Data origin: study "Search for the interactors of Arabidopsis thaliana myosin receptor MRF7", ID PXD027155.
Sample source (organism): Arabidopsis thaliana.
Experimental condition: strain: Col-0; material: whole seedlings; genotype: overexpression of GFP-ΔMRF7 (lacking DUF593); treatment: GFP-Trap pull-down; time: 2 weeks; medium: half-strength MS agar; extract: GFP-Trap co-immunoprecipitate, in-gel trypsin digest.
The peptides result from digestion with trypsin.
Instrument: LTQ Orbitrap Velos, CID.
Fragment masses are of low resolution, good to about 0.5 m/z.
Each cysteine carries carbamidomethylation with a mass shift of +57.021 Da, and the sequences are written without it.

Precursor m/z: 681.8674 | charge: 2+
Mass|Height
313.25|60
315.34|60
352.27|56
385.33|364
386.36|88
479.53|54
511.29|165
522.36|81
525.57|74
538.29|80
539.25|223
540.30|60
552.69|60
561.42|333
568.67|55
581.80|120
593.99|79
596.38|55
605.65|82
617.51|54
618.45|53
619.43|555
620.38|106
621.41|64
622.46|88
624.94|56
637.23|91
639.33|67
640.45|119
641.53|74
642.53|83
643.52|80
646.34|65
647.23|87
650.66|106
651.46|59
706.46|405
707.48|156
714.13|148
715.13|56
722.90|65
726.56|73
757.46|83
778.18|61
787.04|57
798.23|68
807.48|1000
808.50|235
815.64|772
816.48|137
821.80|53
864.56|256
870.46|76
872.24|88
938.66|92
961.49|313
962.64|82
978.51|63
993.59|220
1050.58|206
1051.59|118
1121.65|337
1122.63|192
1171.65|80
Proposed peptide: QLAGWTSPHPLR (0.99)
Molecular formula: C62H95N19O16
Monoisotopic mass: 1361.7204 Da
Intensity explained: 60%
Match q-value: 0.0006
Observed mass: 1361.720 Da
Fragment assignments:
807.48 y7
619.43 y5
706.46 y6
385.33 y3
1121.65 y10
561.42 y10++
961.49 b9-NH3
808.50 y7 M+1
539.25 b5-NH3
993.59 y8
1050.58 y9
1122.63 y10 M+1
707.48 y6 M+1
640.45 b6-NH3
1051.59 y9 M+1
620.38 y5 M+1
386.36 y3 M+1
962.64 b9-NH3 M+1
522.36 y4
538.29 b5-H2O
1171.65 b11-NH3
726.56 b7-H2O
639.33 b6-H2O
978.51 b9
313.25 b3
540.30 b5-NH3 M+1
352.27 b4-H2O